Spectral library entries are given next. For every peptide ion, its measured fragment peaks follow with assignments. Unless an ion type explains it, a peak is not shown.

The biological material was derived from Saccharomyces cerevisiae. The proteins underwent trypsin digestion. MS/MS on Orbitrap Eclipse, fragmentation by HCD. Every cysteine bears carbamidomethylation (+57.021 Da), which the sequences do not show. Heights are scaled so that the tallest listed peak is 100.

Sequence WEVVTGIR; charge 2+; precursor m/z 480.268
159.091 38 imm W
175.117 16 y1
316.126 28 b2
446.269 31 y4
545.344 39 y5
644.406 100 y6
773.451 56 y7
Match confidence: high, 99%

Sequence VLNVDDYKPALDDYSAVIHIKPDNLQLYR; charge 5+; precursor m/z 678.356
169.096 13 internal-PA
185.164 100 a2
186.123 70 internal-NV-CO
213.159 47 b2
214.118 23 internal-NV
228.133 21 internal-LN
251.150 11 internal-IH
292.165 10 internal-YK
327.202 36 b3
451.265 12 y3
503.954 15 y12^3
509.766 10 y8^2
579.325 13 y4
630.353 11 y10^2
644.018 9 y16^3
698.888 40 y11^2
755.428 26 y12^2
804.960 18 y13^2
814.430 51 y21^3
840.469 31 y14^2
857.132 11 y22^3
883.997 55 y15^2
965.538 11 y16^2
988.166 86 y25^3
1018.526 54 y8
1021.195 10 y26^3
1021.525 27 y26^3+i
1023.042 19 y17^2
1080.565 27 y18^2
1137.103 10 y19^2
1146.622 24 y9
1172.621 9 y20^2
1221.143 69 y21^2
1259.700 13 y10
Match confidence: high, 99%

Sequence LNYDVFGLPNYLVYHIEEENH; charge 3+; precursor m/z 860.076
156.076 29 y1
211.107 19 b2-NH3
228.133 51 b2
278.113 19 internal-NY
375.166 24 internal-PNY
393.137 21 internal-NYD
399.156 11 y3
506.224 26 b4
770.318 17 y6
828.888 79 y13^2
829.385 100 y13^2+i
907.393 24 y7
987.476 17 y16^2
987.976 32 y16^2+i
1070.451 51 y8
1169.532 26 y9
1282.601 18 y10
1656.763 38 y13
Match confidence: high, 99%

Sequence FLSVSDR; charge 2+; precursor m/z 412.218
158.092 3 y1-NH3
159.112 3 internal-SV-CO
173.128 2 internal-LS-CO
175.118 17 y1
183.112 2 internal-LS-H2O
187.107 2 internal-SV
201.123 7 internal-LS
233.164 43 a2
261.159 6 b2
273.119 1 y2-NH3
330.179 3 b3-H2O
360.151 7 y3-NH3
377.177 7 y3
476.244 12 y4
545.266 3 y5-H2O
563.276 100 y5
658.348 4 y6-H2O
676.360 17 y6
Match confidence: high, 99%

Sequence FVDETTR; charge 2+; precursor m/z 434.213
175.118 6 y1
219.148 42 a2
247.143 4 b2
259.139 2 y2-NH3
360.188 3 y3-NH3
377.214 9 y3
488.241 3 y4-H2O
506.256 19 y4
603.275 3 y5-H2O
604.262 6 y5-NH3
621.282 100 y5
720.350 19 y6
Match confidence: high, 99%